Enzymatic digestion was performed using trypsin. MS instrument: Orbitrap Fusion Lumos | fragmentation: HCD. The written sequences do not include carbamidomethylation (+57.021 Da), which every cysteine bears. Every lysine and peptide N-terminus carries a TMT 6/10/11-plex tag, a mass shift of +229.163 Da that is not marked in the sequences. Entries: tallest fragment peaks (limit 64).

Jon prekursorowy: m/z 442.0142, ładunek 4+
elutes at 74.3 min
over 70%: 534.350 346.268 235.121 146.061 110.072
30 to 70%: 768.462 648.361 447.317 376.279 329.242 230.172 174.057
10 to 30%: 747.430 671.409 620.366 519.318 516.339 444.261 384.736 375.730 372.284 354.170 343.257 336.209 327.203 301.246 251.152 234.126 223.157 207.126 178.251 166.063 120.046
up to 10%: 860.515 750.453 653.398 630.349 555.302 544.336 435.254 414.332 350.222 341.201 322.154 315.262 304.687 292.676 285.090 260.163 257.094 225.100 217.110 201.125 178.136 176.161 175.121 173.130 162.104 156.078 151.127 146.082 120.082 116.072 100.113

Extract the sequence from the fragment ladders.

The precursor appears at m/z 442.0142 with charge 4+; its neutral mass is 1764.028 Da.

Reading the y ions from the C-terminus, with water plus a proton (19.018) as the start:
y1 376.279: +357.261 = K(+229.16)
y2 447.317: +71.038 = A
y3 534.350: +87.033 = S
y4 671.409: +137.059 = H
y5 768.462: +97.053 = P
Subtracting the last y ion from MH+: 996.57 = a gap, not read here

For the b series, read from the N-terminus and start from a proton (1.007):
b1 329.242: +328.235 = V with the terminal +229.16
b2 519.318: +190.076 = W(+3.99)
b3 648.361: +129.043 = E
b4 747.430: +99.069 = V
b5 860.515: +113.085 = L/I

From b 860.515, y 768.462 and the neutral mass: 137.07 = H

Sequence matched: VW[Trp->Kynurenin]EVLHPHSAK (theoretical mass 1764.009 Da). Caveat: nothing in these steps tells L from I.

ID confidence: good
Peaks accounted for: 110.072 [imm H] | 207.126 [HP-CO internal] | 223.157 [LH-CO internal] | 225.100 [HS internal] | 230.172 [tag ion] | 235.121 [HP internal] | 251.152 [LH internal] | 301.246 [a1] | 322.154 [PHS internal] | 327.203 [y4-H2O++] | 329.242 [b1] | 336.209 [y4++] | 350.222 [VLH internal] | 375.730 [y5-H2O++] | 376.279 [y1] | 384.736 [y5++] | 444.261 [y6-H2O++] | 447.317 [y2] | 516.339 [y3-H2O] | 519.318 [b2] | 534.350 [y3] | 620.366 [a3] | 630.349 [b3-H2O] | 648.361 [b3] | 653.398 [y4-H2O] | 671.409 [y4] | 747.430 [b4] | 750.453 [y5-H2O] | 768.462 [y5] | 860.515 [b5]